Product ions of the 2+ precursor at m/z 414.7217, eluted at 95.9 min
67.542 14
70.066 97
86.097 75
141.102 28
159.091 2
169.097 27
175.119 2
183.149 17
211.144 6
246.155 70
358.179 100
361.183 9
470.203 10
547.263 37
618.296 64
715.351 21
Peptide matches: {"LPAWDAR": "very strong"}
Molecular formula: C38H57N11O10; Calculated monoisotopic mass: 827.4290 Da; Error: -0.2 ppm; Explained intensity: 98%; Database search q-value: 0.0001; Source protein: Energy-dependent translational throttle protein EttA (ettA, Q88Q24); Taxon: Pseudomonas putida; Observed mass: 827.429 Da
Fragment annotation: 175.119 (y1) | 246.155 (y2) | 361.183 (y3) | 547.263 (y4) | 618.296 (y5) | 715.351 (y6) | 358.179 (y6++) | 211.144 (b2) | 183.149 (a2) | 141.102 (int PA-CO) | 169.097 (int PA) | 470.203 (int PAWD) | 70.066 (imm. P) | 86.097 (imm. L/I) | 159.091 (imm. W)

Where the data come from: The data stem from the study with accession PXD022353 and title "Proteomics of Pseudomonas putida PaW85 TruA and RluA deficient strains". Sample source (organism): Pseudomonas putida KT2440. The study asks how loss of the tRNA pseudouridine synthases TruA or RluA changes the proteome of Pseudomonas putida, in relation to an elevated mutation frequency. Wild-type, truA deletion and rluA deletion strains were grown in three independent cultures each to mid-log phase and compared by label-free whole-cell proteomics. Conditions of this sample: strain: PaW85 (KT2440 isogenic); material: whole cells; genotype: truA deletion; medium: M9 glucose + casamino acids; time: mid-log phase. Protein digestion was performed with trypsin. Note that the instrument was LTQ Orbitrap XL.